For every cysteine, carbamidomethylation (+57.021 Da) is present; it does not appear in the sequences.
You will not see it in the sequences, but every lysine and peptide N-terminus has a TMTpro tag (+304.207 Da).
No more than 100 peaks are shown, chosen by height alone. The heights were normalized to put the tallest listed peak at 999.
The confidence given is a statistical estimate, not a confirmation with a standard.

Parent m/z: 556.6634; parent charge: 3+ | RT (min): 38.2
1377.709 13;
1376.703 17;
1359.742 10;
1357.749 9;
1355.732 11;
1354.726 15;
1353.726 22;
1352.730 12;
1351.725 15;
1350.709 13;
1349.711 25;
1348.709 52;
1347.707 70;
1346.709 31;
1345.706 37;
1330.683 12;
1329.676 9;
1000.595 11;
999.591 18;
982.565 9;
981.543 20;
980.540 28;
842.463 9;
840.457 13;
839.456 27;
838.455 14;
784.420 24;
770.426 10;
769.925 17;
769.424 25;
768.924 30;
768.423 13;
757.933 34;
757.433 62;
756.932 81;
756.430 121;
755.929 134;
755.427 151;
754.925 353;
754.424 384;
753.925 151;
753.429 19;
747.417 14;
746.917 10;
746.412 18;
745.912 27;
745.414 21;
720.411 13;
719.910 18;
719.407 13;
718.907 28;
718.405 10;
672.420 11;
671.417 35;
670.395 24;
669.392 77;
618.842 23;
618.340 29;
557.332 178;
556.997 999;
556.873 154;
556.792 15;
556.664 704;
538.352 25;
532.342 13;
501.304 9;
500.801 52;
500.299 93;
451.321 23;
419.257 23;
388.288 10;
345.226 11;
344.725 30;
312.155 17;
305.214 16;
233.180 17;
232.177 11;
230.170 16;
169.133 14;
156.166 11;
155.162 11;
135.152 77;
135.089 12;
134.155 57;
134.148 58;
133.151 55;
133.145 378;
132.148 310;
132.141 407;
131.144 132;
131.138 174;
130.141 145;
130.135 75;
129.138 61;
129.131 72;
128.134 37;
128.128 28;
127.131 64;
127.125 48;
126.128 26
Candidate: NLRPVDMSK - 99%
Modifications: only the fixed ones
Theoretical neutral mass: 1666.9686 Da
Taxon: Mus musculus
Residues whose order the peaks leave open: P4-V5
Peaks accounted for:
- 126.128: tag reporter
- 127.125: tag reporter
- 127.131: tag reporter
- 128.128: tag reporter
- 128.134: tag reporter
- 129.131: tag reporter
- 129.138: tag reporter
- 130.135: tag reporter
- 130.141: tag reporter
- 131.138: tag reporter
- 131.144: tag reporter
- 132.141: tag reporter
- 132.148: tag reporter
- 133.145: tag reporter
- 133.151: tag reporter
- 134.148: tag reporter
- 134.155: tag reporter
- 135.152: tag reporter
- 305.214: cleaved tag
- 312.155: PVD internal
- 344.725: b3^2+
- 345.226: b3^2+ isotope
- 419.257: b1
- 451.321: y1
- 500.299: b6^2+
- 500.801: b6^2+ isotope
- 501.304: b6^2+ 2nd isotope
- 532.342: b2
- 538.352: y2
- 556.664: parent^3+
- 556.997: parent^3+ isotope
- 557.332: parent^3+ 2nd isotope
- 669.392: y3
- 670.395: y3 isotope
- 671.417: b3-NH3
- 672.420: b3-NH3 isotope
- 784.420: y4
- 980.540: y6
- 981.543: y6 isotope
- 982.565: b6-NH3
- 999.591: b6
- 1000.595: b6 isotope

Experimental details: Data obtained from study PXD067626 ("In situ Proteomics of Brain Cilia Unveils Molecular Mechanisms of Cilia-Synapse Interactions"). The biological material was derived from Mus musculus. Conditions of this sample: extract: streptavidin-enriched biotinylated proteins; fraction: fraction 9. Digestion protease: trypsin. MS2 fragmentation method: HCD.